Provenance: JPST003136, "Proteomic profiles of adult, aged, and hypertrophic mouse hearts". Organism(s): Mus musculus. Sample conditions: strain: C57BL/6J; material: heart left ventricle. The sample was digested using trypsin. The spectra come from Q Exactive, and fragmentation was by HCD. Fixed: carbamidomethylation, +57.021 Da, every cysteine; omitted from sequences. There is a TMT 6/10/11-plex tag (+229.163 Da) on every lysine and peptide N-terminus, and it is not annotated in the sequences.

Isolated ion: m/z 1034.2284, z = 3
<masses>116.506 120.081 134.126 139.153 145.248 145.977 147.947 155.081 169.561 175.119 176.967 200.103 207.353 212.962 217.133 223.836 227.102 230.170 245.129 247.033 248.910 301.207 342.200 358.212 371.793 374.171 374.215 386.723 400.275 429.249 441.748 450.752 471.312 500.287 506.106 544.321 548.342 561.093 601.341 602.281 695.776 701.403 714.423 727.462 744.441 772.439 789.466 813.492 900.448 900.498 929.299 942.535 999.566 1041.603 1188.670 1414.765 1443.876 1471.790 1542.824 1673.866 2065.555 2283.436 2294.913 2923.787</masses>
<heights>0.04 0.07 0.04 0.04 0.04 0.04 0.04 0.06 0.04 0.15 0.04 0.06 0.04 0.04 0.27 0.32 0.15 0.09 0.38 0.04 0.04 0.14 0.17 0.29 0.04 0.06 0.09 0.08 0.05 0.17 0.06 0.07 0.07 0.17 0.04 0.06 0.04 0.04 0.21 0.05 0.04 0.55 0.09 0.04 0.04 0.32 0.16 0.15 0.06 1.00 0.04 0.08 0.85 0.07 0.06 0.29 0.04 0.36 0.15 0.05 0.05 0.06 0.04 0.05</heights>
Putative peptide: AVATEAQVPFLAMAGPEFVEVIGGLGAAR (firm)
PTMs: only the fixed ones
Elemental formula: C138[13C]4H227N34[15N]O40S
Calculated mass: 3099.6630 Da
Share of listed intensity explained: 78%
Bond coverage: 20 of 28
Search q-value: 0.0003
Protein match: Mitochondrial inner membrane m-AAA protease component paraplegin (Spg7, Q3ULF4)
Protein positions: 361-389
Organism: Mus musculus
Fragment annotation:
120.081,Imm-F
155.081,internal GP
175.119,y_1+
200.103,internal AQ
217.133,internal PF-CO
227.102,internal PE
230.170,intact tag
245.129,internal PF
301.207,b_1+
342.200,internal EVI
358.212,internal PFL
374.171,internal PEF
374.215,y_4+
400.275,b_2+
429.249,internal PFLA
471.312,b_3+
544.321,y_6+
601.341,y_7+
602.281,internal PEFVE
701.403,b_5+
714.423,y_8+
744.441,a_6+
772.439,b_6+
813.492,y_9+
900.498,b_7+
942.535,y_10+
999.566,b_8+
1041.603,y_11+
1188.670,y_12+
1414.765,y_14+
1471.790,y_15+
1542.824,y_16+
1673.866,y_17+